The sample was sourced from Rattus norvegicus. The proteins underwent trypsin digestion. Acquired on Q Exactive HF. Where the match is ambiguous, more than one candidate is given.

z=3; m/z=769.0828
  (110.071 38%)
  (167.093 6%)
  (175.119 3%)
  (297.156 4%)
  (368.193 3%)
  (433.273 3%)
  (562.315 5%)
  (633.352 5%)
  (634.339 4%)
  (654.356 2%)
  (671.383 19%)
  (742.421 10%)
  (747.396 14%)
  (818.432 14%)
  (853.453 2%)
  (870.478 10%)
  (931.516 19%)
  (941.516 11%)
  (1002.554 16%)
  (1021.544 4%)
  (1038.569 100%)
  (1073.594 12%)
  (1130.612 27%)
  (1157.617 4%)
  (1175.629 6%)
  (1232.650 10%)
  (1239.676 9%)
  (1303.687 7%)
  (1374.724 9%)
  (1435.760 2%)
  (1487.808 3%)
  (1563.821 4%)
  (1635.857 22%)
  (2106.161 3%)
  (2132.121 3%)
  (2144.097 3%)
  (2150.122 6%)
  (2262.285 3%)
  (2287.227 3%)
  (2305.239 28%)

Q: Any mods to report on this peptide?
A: Yes. Present: a TMTpro tag on the N-terminus.

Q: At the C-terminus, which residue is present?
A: Arginine, i.e. R.

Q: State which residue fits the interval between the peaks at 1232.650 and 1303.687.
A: Spacing 71.037 -> alanine (A), residue mass 71.037.

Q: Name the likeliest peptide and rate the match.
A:
* (+304.21)-QEANALAAGHPAQAPAINTR: 0.99

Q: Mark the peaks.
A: H immonium at 110.071, y1 at 175.119, internal PAQ at 297.156, internal PAQA at 368.193, b1 at 433.273, b2 at 562.315, b3 at 633.352, b10^2+ at 634.339, y6-NH3 at 654.356, y6 at 671.383, y7 at 742.421, b4 at 747.396, b5 at 818.432, y8-NH3 at 853.453, y8 at 870.478, b6 at 931.516, y9 at 941.516, b7 at 1002.554, y10-NH3 at 1021.544, y10 at 1038.569, b8 at 1073.594, b9 at 1130.612, y11-H2O at 1157.617, y11 at 1175.629, y12 at 1232.650, y13 at 1303.687, y14 at 1374.724, b12 at 1435.760, y15 at 1487.808, b13 at 1563.821, prec at 2305.239

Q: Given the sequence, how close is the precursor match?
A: The mass error is +0.3 ppm, as the calculated m/z is 769.0826.

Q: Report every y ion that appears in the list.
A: y1, y6, y7, y8, y9, y10, y11, y12, y13, y14 and y15.

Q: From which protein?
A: Spectrin beta chain, non-erythrocytic 2 (Sptbn2, Q9QWN8), residues 1020 to 1039.